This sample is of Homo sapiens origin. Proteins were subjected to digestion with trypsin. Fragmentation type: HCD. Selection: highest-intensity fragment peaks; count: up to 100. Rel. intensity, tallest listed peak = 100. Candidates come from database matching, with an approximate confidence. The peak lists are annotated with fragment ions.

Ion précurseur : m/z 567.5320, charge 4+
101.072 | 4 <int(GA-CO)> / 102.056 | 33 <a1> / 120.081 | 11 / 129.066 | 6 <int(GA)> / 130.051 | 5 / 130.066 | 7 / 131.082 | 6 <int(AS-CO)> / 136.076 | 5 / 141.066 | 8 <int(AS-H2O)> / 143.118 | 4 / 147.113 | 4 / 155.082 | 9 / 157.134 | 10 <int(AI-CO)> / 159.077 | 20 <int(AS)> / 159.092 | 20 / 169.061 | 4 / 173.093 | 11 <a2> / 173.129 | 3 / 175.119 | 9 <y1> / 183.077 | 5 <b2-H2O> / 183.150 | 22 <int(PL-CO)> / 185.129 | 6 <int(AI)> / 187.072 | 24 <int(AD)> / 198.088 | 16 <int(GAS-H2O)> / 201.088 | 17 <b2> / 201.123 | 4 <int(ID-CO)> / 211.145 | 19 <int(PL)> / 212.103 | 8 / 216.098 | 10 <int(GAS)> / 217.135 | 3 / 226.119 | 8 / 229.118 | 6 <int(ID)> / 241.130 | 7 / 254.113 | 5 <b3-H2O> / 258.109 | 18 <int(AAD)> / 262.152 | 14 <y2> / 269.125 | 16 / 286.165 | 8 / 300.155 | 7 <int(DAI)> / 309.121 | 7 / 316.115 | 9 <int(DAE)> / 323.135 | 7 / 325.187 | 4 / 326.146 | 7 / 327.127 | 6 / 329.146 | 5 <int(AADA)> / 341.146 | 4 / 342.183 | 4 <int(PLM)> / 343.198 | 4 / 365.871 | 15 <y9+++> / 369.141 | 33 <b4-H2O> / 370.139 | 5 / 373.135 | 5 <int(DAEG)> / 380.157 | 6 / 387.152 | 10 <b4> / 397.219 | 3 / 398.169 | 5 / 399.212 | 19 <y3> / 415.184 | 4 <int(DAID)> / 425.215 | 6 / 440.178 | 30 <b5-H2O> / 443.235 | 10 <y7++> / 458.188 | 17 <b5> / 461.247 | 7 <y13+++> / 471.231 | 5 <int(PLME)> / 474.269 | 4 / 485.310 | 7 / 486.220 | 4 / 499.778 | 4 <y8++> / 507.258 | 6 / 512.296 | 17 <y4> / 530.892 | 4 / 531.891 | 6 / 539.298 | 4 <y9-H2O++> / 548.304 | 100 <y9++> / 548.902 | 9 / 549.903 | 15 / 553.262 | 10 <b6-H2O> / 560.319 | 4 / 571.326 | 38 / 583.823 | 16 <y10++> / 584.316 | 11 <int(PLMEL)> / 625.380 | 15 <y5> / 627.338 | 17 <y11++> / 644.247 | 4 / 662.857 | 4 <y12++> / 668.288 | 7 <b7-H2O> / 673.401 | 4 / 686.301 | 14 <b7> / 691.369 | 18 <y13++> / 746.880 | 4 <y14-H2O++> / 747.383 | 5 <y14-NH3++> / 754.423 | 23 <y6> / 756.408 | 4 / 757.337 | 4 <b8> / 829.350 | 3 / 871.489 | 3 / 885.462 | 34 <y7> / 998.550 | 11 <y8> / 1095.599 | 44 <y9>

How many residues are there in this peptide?
22 residues.

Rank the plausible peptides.
  EAADAIDAEGASAPLMELLHSR (confident)

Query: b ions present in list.
b2, b4, b5, b7 and b8.

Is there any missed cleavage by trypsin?
None were missed.

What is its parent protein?
Junction plakoglobin (JUP, P14923), residues 616 to 637.